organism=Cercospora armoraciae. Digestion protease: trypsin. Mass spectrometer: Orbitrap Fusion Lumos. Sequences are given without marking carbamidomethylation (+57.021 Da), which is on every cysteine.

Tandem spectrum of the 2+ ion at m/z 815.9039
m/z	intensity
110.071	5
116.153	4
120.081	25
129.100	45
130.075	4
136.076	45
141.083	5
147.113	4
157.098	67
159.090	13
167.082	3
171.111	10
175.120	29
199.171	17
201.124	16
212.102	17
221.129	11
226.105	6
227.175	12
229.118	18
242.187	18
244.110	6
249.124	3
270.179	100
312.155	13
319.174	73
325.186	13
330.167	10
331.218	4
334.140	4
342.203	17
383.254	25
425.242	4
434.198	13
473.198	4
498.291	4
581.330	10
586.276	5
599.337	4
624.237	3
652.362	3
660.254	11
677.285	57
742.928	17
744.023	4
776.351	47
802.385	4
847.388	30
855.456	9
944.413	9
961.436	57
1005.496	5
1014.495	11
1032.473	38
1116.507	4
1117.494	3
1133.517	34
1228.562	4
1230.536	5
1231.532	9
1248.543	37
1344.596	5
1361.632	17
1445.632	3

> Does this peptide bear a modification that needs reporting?
Yes, the peptide has carbamylation on the N-terminus.

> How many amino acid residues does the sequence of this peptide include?
15 residues.

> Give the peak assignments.
  175.12 y1
  319.17 y3
  434.20 y4
  677.29 y6
  776.35 y7
  847.39 y8
  961.44 y9
  1032.47 y10
  1133.52 y11
  1248.54 y12
  1361.63 y13
  157.10 b1
  270.18 b2
  498.29 b4
  599.34 b5
  855.46 b8
  660.25 y6-17
  944.41 y9-17
  1116.51 y11-17
  1230.54 y12-18
  1231.53 y12-17
  1344.60 y13-17
  581.33 b5-18
  652.36 b6-18
  129.10 a1
  242.19 a2
  171.11 internal AV
  201.12 internal LD-28
  227.18 internal IL
  229.12 internal LD
  312.16 internal LDT-18
  330.17 internal LDT
  342.20 internal ILD

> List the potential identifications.
[+43.0058]-LILDTANAVNEDGSR
Posterior probability: 85%

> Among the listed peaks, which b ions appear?
b1, b2, b4, b5 and b8.

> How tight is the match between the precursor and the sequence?
The computed m/z is 815.9052; the error is therefore -1.6 ppm.